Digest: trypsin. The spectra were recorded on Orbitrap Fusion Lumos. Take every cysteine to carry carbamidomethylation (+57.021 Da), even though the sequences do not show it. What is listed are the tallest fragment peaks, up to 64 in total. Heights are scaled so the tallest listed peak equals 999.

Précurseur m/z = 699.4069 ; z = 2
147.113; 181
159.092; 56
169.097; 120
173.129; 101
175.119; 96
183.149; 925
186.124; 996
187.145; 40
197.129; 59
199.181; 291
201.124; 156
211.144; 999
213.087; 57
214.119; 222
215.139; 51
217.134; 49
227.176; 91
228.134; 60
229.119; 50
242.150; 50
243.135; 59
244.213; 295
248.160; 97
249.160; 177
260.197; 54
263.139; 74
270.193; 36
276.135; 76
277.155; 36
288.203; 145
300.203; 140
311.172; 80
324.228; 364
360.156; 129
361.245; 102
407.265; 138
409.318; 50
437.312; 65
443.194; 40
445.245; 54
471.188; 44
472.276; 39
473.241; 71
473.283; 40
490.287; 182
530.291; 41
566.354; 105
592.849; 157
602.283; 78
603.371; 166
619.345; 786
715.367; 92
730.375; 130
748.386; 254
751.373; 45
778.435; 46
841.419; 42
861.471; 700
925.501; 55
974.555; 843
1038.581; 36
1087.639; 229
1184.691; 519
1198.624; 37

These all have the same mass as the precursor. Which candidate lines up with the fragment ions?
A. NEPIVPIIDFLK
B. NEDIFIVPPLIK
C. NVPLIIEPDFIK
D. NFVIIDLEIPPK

NVPLIIEPDFIK, candidate C. b and y ions that find a matching peak: 3 for A, 2 for B, 12 for C and 1 for D.

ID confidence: 0.99
Peak annotations:
147.113 y1
183.149 internal PL-CO
186.124 a2
197.129 internal VP
199.181 internal LI-CO
211.144 internal PL
213.087 internal PD
214.119 b2
215.139 internal IE-CO
227.176 internal LI
243.135 internal IE
260.197 y2
311.172 b3
324.228 internal PLI
360.156 internal PDF
407.265 y3
437.312 internal PLII
473.241 internal PDFI
566.354 internal PLIIE
592.849 y10++
619.345 y5
730.375 y6-H2O
748.386 y6
861.471 y7
974.555 y8
1087.639 y9
1184.691 y10